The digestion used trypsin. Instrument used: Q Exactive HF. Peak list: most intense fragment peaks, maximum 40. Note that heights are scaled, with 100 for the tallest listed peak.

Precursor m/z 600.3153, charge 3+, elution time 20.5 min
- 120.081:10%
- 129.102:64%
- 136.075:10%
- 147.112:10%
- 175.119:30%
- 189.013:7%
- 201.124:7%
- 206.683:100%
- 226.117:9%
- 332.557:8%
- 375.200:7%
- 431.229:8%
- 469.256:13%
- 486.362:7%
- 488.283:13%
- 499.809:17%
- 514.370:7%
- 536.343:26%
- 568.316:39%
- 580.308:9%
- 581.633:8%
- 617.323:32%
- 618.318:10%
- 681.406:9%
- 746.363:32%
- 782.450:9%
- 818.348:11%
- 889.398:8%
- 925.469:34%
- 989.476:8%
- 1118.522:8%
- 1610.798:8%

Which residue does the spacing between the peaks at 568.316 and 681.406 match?
The difference is 113.090, which corresponds to leucine or isoleucine (L/I), residue mass 113.084.

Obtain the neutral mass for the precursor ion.
First m/z − 1.00728, then × 3: 1797.924 Da.

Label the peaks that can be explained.
175.119 [y1] | 375.200 [y3] | 488.283 [y4] | 617.323 [y5] | 746.363 [y6] | 989.476 [y8] | 1118.522 [y9] | 469.256 [b5] | 568.316 [b6] | 681.406 [b7] | 925.469 [b9] | 226.117 [int PGA]

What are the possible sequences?
1. SRPGAVIEDKEEIAER: 99%